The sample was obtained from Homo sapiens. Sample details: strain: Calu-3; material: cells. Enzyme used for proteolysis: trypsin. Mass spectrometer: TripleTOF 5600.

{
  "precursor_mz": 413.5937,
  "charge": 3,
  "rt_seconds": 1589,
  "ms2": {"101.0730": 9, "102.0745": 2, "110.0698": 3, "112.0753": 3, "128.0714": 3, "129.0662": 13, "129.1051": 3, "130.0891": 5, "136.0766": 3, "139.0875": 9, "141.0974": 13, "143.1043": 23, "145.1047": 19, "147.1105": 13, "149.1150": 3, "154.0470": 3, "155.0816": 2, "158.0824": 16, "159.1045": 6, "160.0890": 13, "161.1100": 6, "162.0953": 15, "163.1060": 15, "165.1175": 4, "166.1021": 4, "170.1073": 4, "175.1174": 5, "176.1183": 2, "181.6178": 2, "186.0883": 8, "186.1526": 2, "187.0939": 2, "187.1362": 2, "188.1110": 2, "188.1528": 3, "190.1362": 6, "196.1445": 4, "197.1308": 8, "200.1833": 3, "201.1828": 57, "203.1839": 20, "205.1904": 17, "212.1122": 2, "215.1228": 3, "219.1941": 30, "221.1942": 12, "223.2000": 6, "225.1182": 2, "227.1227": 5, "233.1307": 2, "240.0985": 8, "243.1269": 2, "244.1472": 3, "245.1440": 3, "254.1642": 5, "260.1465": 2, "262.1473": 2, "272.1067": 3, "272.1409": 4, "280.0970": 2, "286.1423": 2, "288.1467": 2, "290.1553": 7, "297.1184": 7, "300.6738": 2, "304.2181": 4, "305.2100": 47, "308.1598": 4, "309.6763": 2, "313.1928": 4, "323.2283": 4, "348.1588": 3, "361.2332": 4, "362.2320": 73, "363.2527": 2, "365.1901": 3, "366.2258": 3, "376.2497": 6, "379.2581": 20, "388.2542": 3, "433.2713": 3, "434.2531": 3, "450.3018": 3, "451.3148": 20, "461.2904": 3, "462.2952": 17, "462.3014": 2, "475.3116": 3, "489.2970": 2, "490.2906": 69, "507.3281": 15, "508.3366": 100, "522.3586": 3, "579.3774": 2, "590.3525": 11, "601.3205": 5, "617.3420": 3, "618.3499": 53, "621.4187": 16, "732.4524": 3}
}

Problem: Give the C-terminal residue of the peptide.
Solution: Residue: lysine (K).

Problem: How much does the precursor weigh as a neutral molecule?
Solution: 1237.759 Da [(m/z − 1.00728) × 3].

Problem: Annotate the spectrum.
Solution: intact tag = 305.21, b1 = 433.27, y1 = 451.31, y2 = 508.34, a4 = 590.35, b4-17 = 601.32, b4 = 618.35, y3 = 621.42

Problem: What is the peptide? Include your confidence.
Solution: [iTRAQ8plex]-QAGGIGK[iTRAQ8plex] (0.90)